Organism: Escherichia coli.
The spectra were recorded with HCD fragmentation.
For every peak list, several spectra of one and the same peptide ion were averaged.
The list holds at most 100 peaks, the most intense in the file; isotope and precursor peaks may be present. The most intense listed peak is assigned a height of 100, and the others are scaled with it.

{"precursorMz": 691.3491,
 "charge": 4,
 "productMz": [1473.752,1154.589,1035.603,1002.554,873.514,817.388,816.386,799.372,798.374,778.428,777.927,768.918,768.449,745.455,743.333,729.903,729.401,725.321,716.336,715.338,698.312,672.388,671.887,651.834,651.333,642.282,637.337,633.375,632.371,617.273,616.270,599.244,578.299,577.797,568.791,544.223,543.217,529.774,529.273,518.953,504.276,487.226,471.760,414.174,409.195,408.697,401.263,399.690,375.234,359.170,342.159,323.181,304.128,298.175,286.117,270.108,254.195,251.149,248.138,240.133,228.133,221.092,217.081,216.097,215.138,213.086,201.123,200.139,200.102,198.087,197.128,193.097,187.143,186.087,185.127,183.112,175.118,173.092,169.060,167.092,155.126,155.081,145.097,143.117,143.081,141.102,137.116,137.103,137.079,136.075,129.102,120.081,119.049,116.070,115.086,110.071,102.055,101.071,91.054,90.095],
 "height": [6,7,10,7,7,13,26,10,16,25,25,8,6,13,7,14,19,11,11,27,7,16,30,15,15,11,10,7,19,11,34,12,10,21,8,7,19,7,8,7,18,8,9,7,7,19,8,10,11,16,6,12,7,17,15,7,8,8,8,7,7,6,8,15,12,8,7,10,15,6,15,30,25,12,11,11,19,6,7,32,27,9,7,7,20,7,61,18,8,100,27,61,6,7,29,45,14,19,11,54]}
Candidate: AAGYTNIEFHK[+57.0215]GALDDEQLKESIR, probability 50%; AAGYTNIEFH[+57.0215]KGALDDEQLKESIR, probability 45%
Annotation for the leading candidate: 136.075 [immonium Y], 120.081 [immonium F], 110.071 [immonium H], 115.086 [a2], 143.081 [b2], 101.071 [immonium Q], 632.371 [y5], 175.118 [y1], 504.276 [y4], 200.102 [b3], 102.055 [immonium E], 745.455 [y6], 375.234 [y3], 137.079 [immonium Y iso1], 414.174 [internal EFH], 633.375 [y5 iso1], 1002.554 [y8], 873.514 [y7], 1473.752 [y13]